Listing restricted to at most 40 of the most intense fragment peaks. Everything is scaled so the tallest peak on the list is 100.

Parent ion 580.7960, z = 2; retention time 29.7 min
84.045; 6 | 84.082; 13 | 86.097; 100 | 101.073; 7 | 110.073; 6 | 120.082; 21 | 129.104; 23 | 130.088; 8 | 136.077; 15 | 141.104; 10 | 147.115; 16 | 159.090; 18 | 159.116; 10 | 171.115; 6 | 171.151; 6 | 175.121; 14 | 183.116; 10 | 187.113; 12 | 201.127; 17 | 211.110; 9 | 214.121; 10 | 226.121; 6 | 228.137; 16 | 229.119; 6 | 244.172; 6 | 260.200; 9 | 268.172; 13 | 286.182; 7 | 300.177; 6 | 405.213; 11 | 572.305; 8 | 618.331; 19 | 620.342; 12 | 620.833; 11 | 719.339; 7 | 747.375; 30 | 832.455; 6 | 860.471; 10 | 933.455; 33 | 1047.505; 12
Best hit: INWENVTER
Confidence: 0.99
Mods: none
Calculated mass: 1159.5622 Da
Mass error: +13.1 ppm
Backbone bonds with an ion: 6 of 8
Specificity: one end was not made by the enzyme
Residues whose order the peaks leave open: N5-V6, T7-E8
Labelled peaks: imm E-18 at 84.05 | imm L/I at 86.10 | imm W at 159.09 | y1 at 175.12 | int VT-18 at 183.12 | int VT at 201.13 | b2-17 at 211.11 | int NV at 214.12 | b2 at 228.14 | y3 at 405.21 | y5 at 618.33 | y6 at 747.38 | y7 at 933.46 | y8 at 1047.51

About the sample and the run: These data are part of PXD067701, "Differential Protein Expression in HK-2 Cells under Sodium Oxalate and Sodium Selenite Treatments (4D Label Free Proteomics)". organism=Homo sapiens. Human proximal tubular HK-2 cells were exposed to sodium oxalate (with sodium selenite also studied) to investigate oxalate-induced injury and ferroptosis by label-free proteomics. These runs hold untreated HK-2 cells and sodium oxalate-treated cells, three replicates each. Digestion was done with trypsin. Instrument: Q Exactive; fragmentation: HCD.